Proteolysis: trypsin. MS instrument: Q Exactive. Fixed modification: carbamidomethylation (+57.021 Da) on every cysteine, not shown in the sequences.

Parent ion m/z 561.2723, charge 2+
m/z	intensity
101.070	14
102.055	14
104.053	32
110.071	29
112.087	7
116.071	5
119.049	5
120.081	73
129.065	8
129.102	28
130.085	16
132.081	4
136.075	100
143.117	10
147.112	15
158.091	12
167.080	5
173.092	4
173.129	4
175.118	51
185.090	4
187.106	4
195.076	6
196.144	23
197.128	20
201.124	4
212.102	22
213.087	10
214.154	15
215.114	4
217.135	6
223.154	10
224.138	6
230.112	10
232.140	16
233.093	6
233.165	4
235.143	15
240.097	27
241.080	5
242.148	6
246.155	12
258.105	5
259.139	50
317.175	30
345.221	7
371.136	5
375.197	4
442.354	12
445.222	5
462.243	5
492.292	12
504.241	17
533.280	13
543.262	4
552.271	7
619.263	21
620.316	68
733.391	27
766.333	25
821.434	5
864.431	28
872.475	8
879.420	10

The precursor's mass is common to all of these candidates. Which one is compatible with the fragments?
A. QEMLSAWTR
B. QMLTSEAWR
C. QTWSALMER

A: QEMLSAWTR. In terms of matched b and y ions, the counts are 7 for A, 1 for B and 2 for C.

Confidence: secure
Fragment ions: a1 at 101.070; imm(E) at 102.055; imm(M) at 104.053; imm(R-NH3) at 112.087; y1-NH3 at 158.091; y1 at 175.118; a2 at 230.112; b2-H2O at 240.097; b2-NH3 at 241.080; b2 at 258.105; y2-NH3 at 259.139; b3-H2O at 371.136; y3-NH3 at 445.222; y3 at 462.243; y4 at 533.280; precursor-H2O²⁺ at 552.271; y5 at 620.316; y6 at 733.391; y7 at 864.431